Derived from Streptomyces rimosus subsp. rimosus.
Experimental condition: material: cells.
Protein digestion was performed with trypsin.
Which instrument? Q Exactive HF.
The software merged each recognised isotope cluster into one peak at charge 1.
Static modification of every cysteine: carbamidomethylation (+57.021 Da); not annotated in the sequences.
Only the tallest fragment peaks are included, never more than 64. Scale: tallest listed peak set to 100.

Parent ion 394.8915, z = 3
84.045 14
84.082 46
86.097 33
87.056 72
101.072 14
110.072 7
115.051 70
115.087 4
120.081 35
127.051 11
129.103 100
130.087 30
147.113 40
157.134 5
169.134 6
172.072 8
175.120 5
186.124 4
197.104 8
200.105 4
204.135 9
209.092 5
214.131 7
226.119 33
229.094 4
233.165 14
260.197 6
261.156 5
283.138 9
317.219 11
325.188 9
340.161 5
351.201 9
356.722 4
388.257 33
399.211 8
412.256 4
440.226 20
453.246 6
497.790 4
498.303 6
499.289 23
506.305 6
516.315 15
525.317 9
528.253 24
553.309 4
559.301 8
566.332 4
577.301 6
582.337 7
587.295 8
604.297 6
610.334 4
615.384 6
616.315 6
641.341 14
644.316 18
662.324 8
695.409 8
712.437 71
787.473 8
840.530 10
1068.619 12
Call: GGGGNKPVQAGLK
Confidence: near certain
Elemental formula: C50H87N17O16
Monoisotopic mass: 1181.6517 Da
Precursor error: +0.8 ppm
Explained intensity: 66%
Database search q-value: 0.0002
Protein match: F420-dependent glucose-6-phosphate dehydrogenase (fgd4, A0ABY3YWL5)
Species: Streptomyces rimosus
Precursor neutral mass: 1181.653 Da
Labelled peaks: 84.05 -> immonium Q-NH3; 84.08 -> immonium K-NH3; 86.10 -> immonium L/I; 87.06 -> a2+; 101.07 -> immonium Q; 115.05 -> b2+; 129.10 -> y1-H2O+; 130.09 -> y1-NH3+; 147.11 -> y1+; 172.07 -> b3+; 200.11 -> internal QA; 229.09 -> b4+; 260.20 -> y2+; 317.22 -> y3+; 325.19 -> internal PVQ; 356.72 -> y7++; 388.26 -> y4+; 412.26 -> y8-NH3++; 453.25 -> internal PVQAG; 497.79 -> y10-NH3++; 499.29 -> y5-NH3+; 506.31 -> y10++; 516.32 -> y5+; 566.33 -> internal PVQAGL; 615.38 -> y6+; 695.41 -> y7-NH3+; 712.44 -> y7+; 840.53 -> y8+; 1068.62 -> y11+